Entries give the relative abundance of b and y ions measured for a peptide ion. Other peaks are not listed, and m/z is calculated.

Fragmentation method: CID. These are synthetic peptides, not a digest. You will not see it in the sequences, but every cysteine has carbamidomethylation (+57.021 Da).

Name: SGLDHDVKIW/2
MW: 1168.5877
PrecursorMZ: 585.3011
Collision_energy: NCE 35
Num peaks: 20
205.097 24 y1
258.145 2 b3
318.181 21 y2
373.172 6 b4
399.219 7 y6++
426.714 12 b8++
446.276 10 y3
456.732 11 y7++
483.256 100 b9++
510.231 7 b5
513.274 6 y8++
541.785 4 y9++
545.345 16 y4
625.258 20 b6
660.372 7 y5
724.326 32 b7
797.430 12 y6
852.421 34 b8
912.457 7 y7
965.505 42 b9

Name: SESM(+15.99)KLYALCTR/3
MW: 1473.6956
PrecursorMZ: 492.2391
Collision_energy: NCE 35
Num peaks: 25
217.082 12 b2
218.602 2 y3++
275.144 9 y4++
276.167 5 y2
310.663 6 y5++
346.668 3 b6++
392.195 7 y6++
428.199 14 b7++
436.197 25 y3
448.737 1 y7++
451.149 2 b4
463.718 19 b8++
512.784 2 y8++
520.260 12 b9++
549.281 21 y4
579.244 2 b5
586.302 5 y9++
600.275 2 b10++
620.318 26 y5
629.818 100 y10++
692.328 7 b6
694.339 2 y11++
783.382 6 y6
855.392 5 b7
926.429 5 b8

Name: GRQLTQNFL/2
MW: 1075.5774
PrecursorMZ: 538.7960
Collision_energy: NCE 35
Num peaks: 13
214.130 1 b2
279.170 6 y2
393.213 4 y3
399.714 2 b7++
455.272 17 b4
473.249 100 b8++
521.272 21 y4
556.320 8 b5
622.320 7 y5
684.379 10 b6
798.422 9 b7
863.462 1 y7
945.490 3 b8

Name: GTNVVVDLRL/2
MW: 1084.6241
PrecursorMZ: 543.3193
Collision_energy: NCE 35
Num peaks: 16
273.119 3 b3
288.203 5 y2
372.188 19 b4
401.287 6 y3
464.285 9 y8++
471.256 18 b5
477.772 100 b9++
516.314 15 y4
570.325 9 b6
615.382 36 y5
685.352 3 b7
714.451 49 y6
798.436 4 b8
813.519 3 y7
927.562 1 y8
954.537 5 b9

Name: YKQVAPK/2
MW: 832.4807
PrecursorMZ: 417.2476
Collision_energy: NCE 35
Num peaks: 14
147.113 7 y1
244.166 45 y2
260.150 2 b4++
271.668 2 y5++
292.166 34 b2
295.668 4 b5++
315.203 21 y3
335.716 22 y6++
344.195 5 b6++
519.293 15 b4
542.330 100 y5
590.330 31 b5
670.425 10 y6
687.382 7 b6